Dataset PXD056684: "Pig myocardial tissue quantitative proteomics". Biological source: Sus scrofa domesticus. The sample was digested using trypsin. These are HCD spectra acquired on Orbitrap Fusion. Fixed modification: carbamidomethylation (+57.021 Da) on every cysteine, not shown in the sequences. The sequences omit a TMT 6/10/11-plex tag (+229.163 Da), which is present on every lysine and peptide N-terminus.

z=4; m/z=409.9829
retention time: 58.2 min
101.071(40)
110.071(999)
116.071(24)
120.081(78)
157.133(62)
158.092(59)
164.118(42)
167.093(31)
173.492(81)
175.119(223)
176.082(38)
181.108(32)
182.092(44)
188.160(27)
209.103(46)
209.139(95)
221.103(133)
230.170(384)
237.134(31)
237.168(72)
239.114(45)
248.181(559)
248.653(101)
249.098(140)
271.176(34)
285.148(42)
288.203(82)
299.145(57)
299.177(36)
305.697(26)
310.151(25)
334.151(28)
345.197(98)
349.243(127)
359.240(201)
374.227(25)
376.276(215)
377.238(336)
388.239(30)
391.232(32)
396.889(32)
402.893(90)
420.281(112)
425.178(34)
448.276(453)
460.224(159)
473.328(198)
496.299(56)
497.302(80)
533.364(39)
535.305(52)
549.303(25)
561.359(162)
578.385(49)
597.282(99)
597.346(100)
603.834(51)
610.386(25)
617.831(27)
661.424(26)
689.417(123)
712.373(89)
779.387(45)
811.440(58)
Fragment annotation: y1 at 175.12, y2 at 288.20, y3 at 359.24, y4 at 496.30, y4++ at 248.65, y5 at 597.35, y5++ at 299.18, y6 at 712.37, y7 at 811.44, b1 at 377.24, b2 at 448.28, b3 at 561.36, b4 at 689.42, y1-NH3 at 158.09, y2-NH3 at 271.18, a1 at 349.24, a2 at 420.28, a3 at 533.36, a4 at 661.42, HA-CO internal at 181.11, HA internal at 209.10, HV-CO internal at 209.14, TH-H2O internal at 221.10, HV internal at 237.13, TH internal at 239.11, THA internal at 310.15, DTHA internal at 425.18, Q immonium at 101.07, H immonium at 110.07, F immonium at 120.08, tag ion at 230.17
ID: FALQHVDTHALR
Estimated confidence: 99%
Formula: C71[13C]4H118N21[15N]O19 | Calculated monoisotopic mass: 1635.9048 Da | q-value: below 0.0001 | Precursor neutral mass: 1635.902 Da | Residues the ladder does not order: none